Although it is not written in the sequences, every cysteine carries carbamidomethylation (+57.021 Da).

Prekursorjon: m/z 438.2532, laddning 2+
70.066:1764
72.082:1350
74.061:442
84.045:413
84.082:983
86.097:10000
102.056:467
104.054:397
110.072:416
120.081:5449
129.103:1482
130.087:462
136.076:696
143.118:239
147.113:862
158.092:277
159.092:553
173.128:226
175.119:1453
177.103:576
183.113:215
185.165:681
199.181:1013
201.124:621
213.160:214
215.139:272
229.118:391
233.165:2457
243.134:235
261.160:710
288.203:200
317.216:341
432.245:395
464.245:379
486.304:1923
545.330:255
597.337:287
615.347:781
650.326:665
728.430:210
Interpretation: FLEPTLR (confidence 0.99)
Mods: none | Formula: C41H66N10O11 | Backbone bonds with an ion: 5 of 6 | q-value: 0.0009 | Protein match: Aspartate--tRNA ligase, cytoplasmic (Dars1, Q922B2) | Neutral mass: 874.492 Da | Residues whose order the peaks leave open: P4-T5
Assignments: 70.066: P immonium; 74.061: T immonium; 84.045: E-H2O immonium; 86.097: L/I immonium; 102.056: E immonium; 120.081: F immonium; 158.092: y1-NH3; 175.119: y1; 215.139: int(TL); 233.165: a2; 243.134: int(LE); 261.160: b2; 288.203: y2; 486.304: y4; 597.337: y5-H2O; 615.347: y5; 728.430: y6

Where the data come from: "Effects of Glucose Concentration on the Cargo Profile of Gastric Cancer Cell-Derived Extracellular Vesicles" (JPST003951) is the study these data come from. Sample origin: Mus musculus. Conditions of this sample: strain: GAN-KP gastric cancer cells; material: extracellular vesicles from conditioned medium. The proteins had been digested by trypsin. Measurements were performed with Q Exactive as the instrument.